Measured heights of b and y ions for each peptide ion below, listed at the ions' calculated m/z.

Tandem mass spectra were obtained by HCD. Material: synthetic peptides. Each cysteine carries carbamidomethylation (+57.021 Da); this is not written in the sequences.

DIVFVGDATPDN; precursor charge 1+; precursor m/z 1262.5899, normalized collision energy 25
BEGIN PEAKS
229.118 | 3 [b2]
248.088 | 2 [y2]
328.187 | 25 [b3]
345.140 | 70 [y3]
446.188 | 33 [y4]
475.255 | 53 [b4]
517.225 | 3 [y5]
574.324 | 49 [b5]
631.345 | 10 [b6]
689.274 | 29 [y7]
746.372 | 19 [b7]
788.342 | 14 [y8]
817.409 | 49 [b8]
918.457 | 100 [b9]
935.411 | 12 [y9]
END PEAKS

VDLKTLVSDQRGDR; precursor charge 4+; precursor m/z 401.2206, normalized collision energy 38
BEGIN PEAKS
175.119 | 50 [y1]
215.103 | 6 [b2]
252.138 | 1 [y4^2+]
290.146 | 1 [y2]
316.167 | 100 [y5^2+]
328.187 | 2 [b3]
347.167 | 17 [y3]
373.681 | 4 [y6^2+]
417.197 | 21 [y7^2+]
466.731 | 20 [y8^2+]
523.273 | 21 [y9^2+]
557.329 | 4 [b5]
573.797 | 49 [y10^2+]
631.327 | 2 [y5]
637.844 | 10 [y11^2+]
833.386 | 1 [y7]
END PEAKS

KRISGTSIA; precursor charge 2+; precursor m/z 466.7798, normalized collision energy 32
BEGIN PEAKS
203.139 | 17 [y2]
285.203 | 3 [b2]
322.198 | 3 [b6^2+]
365.714 | 28 [b7^2+]
398.287 | 2 [b3]
422.256 | 9 [b8^2+]
485.319 | 5 [b4]
542.341 | 6 [b5]
643.389 | 16 [b6]
730.421 | 100 [b7]
804.457 | 2 [y8]
843.505 | 8 [b8]
END PEAKS

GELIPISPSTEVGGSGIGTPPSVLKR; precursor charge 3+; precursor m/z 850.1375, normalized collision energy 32
BEGIN PEAKS
175.119 | 8 [y1]
187.071 | 41 [b2]
300.155 | 100 [b3]
303.214 | 2 [y2]
350.229 | 1 [y6^2+]
398.756 | 14 [y7^2+]
413.239 | 8 [b4]
416.298 | 4 [y3]
510.292 | 1 [b5]
699.451 | 6 [y6]
712.915 | 2 [y15^2+]
796.504 | 43 [y7]
827.960 | 1 [y17^2+]
871.476 | 1 [y18^2+]
897.552 | 5 [y8]
920.002 | 28 [y19^2+]
954.573 | 23 [y9]
963.518 | 27 [y20^2+]
1020.060 | 3 [y21^2+]
1068.587 | 68 [y22^2+]
1124.679 | 6 [y11]
1125.129 | 1 [y23^2+]
1211.711 | 3 [y12]
1268.732 | 5 [y13]
1325.754 | 18 [y14]
1424.822 | 7 [y15]
1553.865 | 2 [y16]
1654.912 | 1 [y17]
1838.997 | 2 [y19]
END PEAKS

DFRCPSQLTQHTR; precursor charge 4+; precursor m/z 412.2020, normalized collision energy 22
BEGIN PEAKS
175.119 | 11 [y1]
207.116 | 10 [y3^2+]
263.103 | 10 [b2]
276.167 | 16 [y2]
290.121 | 17 [b4^2+]
321.670 | 19 [y5^2+]
338.647 | 10 [b5^2+]
356.525 | 28 [y9^3+]
378.212 | 57 [y6^2+]
382.163 | 27 [b6^2+]
409.868 | 4 [y10^3+]
413.226 | 24 [y3]
419.204 | 11 [b3]
442.241 | 40 [y7^2+]
446.193 | 5 [b7^2+]
461.902 | 100 [y11^3+]
485.757 | 33 [y8^2+]
502.735 | 13 [b8^2+]
510.925 | 20 [y12^3+]
534.283 | 45 [y9^2+]
541.284 | 23 [y4]
553.258 | 5 [b9^2+]
579.234 | 53 [b4]
642.332 | 32 [y5]
755.416 | 11 [y6]
763.319 | 7 [b6]
END PEAKS

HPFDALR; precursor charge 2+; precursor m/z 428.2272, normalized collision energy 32
BEGIN PEAKS
175.119 | 23 [y1]
235.119 | 28 [b2]
288.203 | 2 [y2]
359.240 | 39 [y3]
359.698 | 19 [y6^2+]
474.267 | 30 [y4]
568.251 | 1 [b5]
621.336 | 47 [y5]
681.336 | 2 [b6]
718.388 | 100 [y6]
END PEAKS